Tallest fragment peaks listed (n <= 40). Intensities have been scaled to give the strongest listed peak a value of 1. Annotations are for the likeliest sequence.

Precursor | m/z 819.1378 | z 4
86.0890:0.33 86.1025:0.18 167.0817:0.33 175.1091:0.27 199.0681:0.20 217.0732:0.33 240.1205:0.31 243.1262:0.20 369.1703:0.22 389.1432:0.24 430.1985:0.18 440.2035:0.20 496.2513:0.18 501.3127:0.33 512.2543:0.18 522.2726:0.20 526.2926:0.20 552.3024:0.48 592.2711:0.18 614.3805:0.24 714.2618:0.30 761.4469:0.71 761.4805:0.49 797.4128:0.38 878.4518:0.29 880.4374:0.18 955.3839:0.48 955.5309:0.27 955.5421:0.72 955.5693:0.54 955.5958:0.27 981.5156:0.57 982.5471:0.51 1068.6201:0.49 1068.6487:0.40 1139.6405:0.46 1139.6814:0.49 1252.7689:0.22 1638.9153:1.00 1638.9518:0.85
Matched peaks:
b7 714.2618
b10-H2O 955.3839
y8 981.5156
Peptide candidates: {"THADSSDSATLQNYIETMLDVPFGQYGK(cam)K": "30%"}

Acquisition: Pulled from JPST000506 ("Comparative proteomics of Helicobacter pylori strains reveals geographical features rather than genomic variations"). Experimental condition: organism: Helicobacter pylori. The sample was digested using trypsin.